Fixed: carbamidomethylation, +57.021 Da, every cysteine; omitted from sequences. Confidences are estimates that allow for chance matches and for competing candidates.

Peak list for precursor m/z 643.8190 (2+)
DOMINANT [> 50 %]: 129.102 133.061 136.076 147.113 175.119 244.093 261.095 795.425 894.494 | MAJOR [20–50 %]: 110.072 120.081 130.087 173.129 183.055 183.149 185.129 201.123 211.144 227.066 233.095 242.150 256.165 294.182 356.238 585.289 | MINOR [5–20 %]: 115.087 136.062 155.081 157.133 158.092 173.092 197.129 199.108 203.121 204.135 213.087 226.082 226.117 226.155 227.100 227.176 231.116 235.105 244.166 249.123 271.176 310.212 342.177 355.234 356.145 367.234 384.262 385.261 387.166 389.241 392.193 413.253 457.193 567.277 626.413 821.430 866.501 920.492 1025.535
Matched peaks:
m/z 133.061: y1
m/z 226.155: b2
m/z 585.289: b5
m/z 795.425: b7
m/z 894.494: b8
m/z 1025.535: b9
m/z 244.093: y2-18
m/z 567.277: b5-18
m/z 866.501: a8
m/z 310.212: internal PIV
m/z 356.145: internal PEE
m/z 457.193: internal PEET
Proposed peptides:
* KPEETPIVMEN, firm, 99%
Theoretical neutral mass: 1285.6224 Da; Intensity explained: 23%; Cleavages seen: 6 of 10; Observed mass: 1285.623 Da; Residues whose order the peaks leave open: K1-P2, E3-T5, P6-I7

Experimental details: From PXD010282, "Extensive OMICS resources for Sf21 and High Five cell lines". Organisms in this study: Spodoptera frugiperda and Trichoplusia ni. Sample details: strain: Sf21; material: cells; extract: tryptic peptides, high pH reversed-phase prefractionated; method: MaxQuant Andromeda peak list, HCD FTMS. Proteolysis: trypsin. Where isotope peaks gave a fragment's charge, it was converted to its singly charged m/z.